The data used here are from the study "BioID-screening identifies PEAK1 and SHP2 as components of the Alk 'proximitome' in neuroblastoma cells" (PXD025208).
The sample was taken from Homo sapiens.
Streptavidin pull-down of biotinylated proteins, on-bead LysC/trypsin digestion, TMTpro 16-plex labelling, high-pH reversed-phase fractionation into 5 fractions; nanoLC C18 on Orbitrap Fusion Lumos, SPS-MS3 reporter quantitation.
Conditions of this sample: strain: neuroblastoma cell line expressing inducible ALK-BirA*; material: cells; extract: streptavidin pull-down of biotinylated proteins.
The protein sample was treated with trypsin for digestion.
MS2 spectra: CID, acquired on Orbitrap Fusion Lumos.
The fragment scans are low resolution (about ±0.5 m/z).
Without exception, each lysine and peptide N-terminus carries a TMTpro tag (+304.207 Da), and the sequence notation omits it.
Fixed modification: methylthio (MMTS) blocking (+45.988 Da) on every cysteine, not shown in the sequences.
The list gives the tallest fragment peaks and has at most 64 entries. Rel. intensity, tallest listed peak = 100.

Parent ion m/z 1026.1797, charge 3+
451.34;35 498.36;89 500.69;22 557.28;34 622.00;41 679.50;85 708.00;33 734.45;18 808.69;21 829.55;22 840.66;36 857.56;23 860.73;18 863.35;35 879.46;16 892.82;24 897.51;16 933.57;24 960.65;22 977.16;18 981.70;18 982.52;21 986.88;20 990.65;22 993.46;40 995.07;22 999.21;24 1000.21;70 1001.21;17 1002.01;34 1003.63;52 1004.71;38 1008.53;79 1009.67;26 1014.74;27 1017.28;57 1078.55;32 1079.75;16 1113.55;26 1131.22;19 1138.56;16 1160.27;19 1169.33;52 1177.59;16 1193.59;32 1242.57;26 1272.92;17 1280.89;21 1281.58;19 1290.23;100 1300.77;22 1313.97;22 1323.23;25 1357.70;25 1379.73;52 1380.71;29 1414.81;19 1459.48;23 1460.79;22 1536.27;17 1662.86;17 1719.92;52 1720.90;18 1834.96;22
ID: IQGMEHLEN[Deamidated]GPSVSVDYNTSDPLIR, probability 99%
Calculated monoisotopic mass: 3075.5144 Da
Error: +0.9 ppm
Intensity explained: 55%
Backbone bonds with an ion: 13 of 24
Protein: Tensin-1 (TNS1, Q9HBL0)
Position in protein: 436-460
Taxon: Homo sapiens
Precursor neutral mass: 3075.517 Da
Peak annotations: 1290.23 is b21 2+, 498.36 is y4, 679.50 is b9 2+, 1000.21 is b16 2+, 1379.73 is y12, 1719.92 is y16, 622.00 is b8 2+, 840.66 is b13-H2O 2+, 863.35 is b5, 557.28 is b7 2+, 708.00 is b10 2+, 1193.59 is y10, 1078.55 is y9, 1380.71 is y12 13C, 1242.57 is b8, 1113.55 is b7, 1357.70 is b9, 933.57 is b15-H2O 2+, 892.82 is b14 2+, 1834.96 is y17, 500.69 is b6 2+, 1460.79 is y13-H2O, 982.52 is y18 2+ or b6-H2O, 1281.58 is b21-NH3 2+ or b21-H2O 2+, 1414.81 is b10, 860.73 is y16 2+, 734.45 is b4, 1720.90 is y16 13C, 1662.86 is y15, 1079.75 is y9 13C, 1138.56 is b18 2+, 897.51 is y8-H2O